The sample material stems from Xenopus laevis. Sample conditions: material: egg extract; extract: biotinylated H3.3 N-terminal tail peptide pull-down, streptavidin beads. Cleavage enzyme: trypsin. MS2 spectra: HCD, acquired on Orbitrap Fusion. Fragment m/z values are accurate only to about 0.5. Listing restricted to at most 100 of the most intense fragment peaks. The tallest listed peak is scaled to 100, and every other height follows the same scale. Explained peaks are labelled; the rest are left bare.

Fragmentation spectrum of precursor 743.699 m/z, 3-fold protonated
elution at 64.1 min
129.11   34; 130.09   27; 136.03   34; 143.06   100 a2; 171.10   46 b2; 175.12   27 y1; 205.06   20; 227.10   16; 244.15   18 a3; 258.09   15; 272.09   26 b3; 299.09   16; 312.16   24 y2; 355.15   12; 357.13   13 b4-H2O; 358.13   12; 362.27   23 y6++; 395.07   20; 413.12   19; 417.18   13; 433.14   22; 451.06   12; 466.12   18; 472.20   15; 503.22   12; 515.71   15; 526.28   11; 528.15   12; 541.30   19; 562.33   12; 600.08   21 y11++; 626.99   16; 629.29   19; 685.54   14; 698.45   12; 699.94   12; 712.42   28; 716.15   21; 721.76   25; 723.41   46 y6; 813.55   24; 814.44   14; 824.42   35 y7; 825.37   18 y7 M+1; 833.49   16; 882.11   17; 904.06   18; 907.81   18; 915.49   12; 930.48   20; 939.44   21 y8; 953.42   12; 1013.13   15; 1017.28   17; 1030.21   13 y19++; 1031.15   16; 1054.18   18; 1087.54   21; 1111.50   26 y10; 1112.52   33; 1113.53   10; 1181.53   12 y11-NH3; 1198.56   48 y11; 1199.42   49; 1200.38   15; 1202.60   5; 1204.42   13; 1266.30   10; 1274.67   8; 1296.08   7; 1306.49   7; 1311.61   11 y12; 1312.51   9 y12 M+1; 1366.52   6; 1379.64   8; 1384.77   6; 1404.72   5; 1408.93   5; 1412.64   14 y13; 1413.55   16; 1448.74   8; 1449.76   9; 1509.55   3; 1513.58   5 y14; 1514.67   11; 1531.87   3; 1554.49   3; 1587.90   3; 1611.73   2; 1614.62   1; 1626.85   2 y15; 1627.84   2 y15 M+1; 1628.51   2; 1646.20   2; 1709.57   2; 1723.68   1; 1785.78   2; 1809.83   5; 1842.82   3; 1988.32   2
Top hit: AVTCIDLTTLSGDDTPSNIHR (confidence 0.99)
Formula: C92H153N27O35S | Calculated mass: 2228.0743 Da | Cleavages seen: 13 of 20 | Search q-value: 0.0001 | From protein: Deoxyribose-phosphate aldolase (dera.S, Q5M957) | Protein positions: 50-70 | Organism: Xenopus laevis | Precursor neutral mass: 2228.075 Da | Stretches of unproven order: A1-V2, C4-D6, G12-D13, P16-I19